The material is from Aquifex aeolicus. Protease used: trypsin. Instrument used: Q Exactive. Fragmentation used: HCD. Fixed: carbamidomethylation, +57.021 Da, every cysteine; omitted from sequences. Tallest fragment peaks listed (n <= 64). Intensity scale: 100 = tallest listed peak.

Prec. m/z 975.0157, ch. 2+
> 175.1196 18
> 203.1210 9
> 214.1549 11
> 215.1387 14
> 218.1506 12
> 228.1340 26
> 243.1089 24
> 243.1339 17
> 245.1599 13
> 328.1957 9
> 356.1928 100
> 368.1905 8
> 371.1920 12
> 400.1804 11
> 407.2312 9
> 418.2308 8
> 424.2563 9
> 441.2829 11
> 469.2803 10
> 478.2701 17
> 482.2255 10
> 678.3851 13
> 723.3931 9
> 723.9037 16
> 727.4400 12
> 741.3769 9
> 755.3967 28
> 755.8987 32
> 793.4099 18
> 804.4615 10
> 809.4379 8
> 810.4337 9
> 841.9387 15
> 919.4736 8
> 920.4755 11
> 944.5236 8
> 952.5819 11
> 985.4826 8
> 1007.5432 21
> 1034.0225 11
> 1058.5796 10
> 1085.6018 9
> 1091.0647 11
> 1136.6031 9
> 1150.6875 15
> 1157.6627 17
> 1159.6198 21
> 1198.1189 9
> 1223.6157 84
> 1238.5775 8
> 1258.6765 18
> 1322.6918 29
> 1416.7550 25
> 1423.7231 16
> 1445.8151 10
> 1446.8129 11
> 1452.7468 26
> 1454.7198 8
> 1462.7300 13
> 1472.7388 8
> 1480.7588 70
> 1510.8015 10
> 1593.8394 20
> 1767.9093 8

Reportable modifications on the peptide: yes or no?
Yes, the following: oxidation on M15.

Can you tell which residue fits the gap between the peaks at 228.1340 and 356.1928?
Measured gap 128.0588 versus residue mass 128.0586: a match to glutamine (Q).

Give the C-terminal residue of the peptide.
Lysine, K.

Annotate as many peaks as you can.
356.1928 b3, 1223.6157 y11, 1480.7588 y14, 1322.6918 y12, 228.1340 b2, 1416.7550 y14-CH4SO, 243.1089 int NQ, 1159.6198 y11-CH4SO, 1007.5432 y9, 1593.8394 y15, 793.4099 y7, 478.2701 y4, 1423.7231 y13, 215.1387 int TL, 1462.7300 y14-H2O, 678.3851 y6, 218.1506 y2, 441.2829 a4, 469.2803 b4, 328.1957 a3, 1454.7198 b14-NH3

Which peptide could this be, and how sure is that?
LNQIGTVSETLDTVM(ox)LAK
Confidence: almost certain
Further peaks fit a co-eluting peptide: IEQGVDVIDLGVGDPDM(ox)PTPKPIVEAAK, 3+, precursor 973.84. Ions: 243.1339 b2, 371.1920 b3, 418.2308 y4, 741.3769 b7, 952.5819 y9, 1150.6875 y11